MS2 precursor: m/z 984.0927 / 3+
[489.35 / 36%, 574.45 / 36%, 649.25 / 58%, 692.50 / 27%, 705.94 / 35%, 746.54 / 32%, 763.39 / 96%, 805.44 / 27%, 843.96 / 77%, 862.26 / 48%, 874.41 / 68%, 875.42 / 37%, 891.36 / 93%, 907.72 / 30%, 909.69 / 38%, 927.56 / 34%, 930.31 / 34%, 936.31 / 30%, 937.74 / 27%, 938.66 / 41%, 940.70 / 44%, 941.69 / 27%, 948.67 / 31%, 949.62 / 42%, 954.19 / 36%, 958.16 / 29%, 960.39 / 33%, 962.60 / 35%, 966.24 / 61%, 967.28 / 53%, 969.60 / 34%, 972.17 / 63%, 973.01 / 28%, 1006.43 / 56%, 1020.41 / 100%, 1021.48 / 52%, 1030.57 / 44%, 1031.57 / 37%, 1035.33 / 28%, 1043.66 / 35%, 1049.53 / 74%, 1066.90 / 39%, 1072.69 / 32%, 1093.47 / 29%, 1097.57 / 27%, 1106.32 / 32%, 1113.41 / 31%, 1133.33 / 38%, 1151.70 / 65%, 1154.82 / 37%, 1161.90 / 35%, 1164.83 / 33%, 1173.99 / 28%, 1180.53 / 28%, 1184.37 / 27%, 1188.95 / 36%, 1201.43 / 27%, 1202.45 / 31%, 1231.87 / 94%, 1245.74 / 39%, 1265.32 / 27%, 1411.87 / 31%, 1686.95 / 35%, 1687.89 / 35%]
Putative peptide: SPYLIAC(+57.02)MIDTYEEMLEQNC(+57.02)GEQR (99%)
Modifications: carbamidomethylation on C7 and carbamidomethylation on C20 | Explained intensity: 37% | Bond coverage: 10 of 23 | Order not shown by the fragments: S1-L4, A6-C7, M8-I9, D10-M15, G21-R24
Fragment ions: y4 489.35 | y5 649.25 | y6 763.39 | y7 891.36 | y8 1020.41 | y19 2+ 1188.95 | y20 2+ 1245.74 | b5 574.45 | b7 805.44 | b9 1049.53 | b15 2+ 909.69 | b16 2+ 966.24 | b17 2+ 1030.57 | b19 2+ 1151.70 | b20 2+ 1231.87 | b12-H2O 2+ 705.94 | y8 iso1 1021.48

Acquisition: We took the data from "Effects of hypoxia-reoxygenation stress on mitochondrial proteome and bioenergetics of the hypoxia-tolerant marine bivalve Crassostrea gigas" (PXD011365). Sample origin: Magallana gigas. Experimental condition: material: gill mitochondria; extract: phosphoprotein-enriched mitochondrial proteins. Proteolysis was carried out with trypsin. Fragment tolerance: 0.5 m/z.